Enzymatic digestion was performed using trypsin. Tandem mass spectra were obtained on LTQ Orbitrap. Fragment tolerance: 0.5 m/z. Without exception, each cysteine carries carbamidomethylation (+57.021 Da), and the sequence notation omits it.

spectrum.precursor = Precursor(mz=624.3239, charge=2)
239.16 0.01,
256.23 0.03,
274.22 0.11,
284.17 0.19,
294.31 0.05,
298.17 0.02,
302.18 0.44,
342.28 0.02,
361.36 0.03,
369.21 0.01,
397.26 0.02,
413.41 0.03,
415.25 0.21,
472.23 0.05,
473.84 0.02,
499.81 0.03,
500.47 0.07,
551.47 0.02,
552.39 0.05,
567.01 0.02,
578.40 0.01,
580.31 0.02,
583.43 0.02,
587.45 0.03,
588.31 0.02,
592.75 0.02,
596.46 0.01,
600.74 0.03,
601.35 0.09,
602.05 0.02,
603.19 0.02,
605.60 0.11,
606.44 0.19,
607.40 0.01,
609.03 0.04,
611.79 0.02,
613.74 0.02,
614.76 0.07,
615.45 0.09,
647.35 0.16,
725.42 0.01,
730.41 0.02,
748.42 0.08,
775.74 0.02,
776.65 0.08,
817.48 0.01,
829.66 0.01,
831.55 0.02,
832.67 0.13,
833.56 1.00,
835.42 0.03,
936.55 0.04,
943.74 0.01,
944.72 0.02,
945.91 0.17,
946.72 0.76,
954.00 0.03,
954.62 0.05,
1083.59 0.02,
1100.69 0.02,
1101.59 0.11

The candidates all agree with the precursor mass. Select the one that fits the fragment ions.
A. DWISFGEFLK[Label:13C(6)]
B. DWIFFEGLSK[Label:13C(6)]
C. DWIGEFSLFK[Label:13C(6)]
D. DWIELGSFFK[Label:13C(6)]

(C)

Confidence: firm
What each peak is:
274.22 → a2
284.17 → b2-H2O
302.18 → b2
397.26 → b3-H2O
413.41 → y3
415.25 → b3
472.23 → b4
473.84 → y8²⁺
500.47 → y4
601.35 → b5
615.45 → precursor-H2O²⁺
647.35 → y5
730.41 → b6-H2O
748.42 → b6
776.65 → y6
833.56 → y7
835.42 → b7
946.72 → y8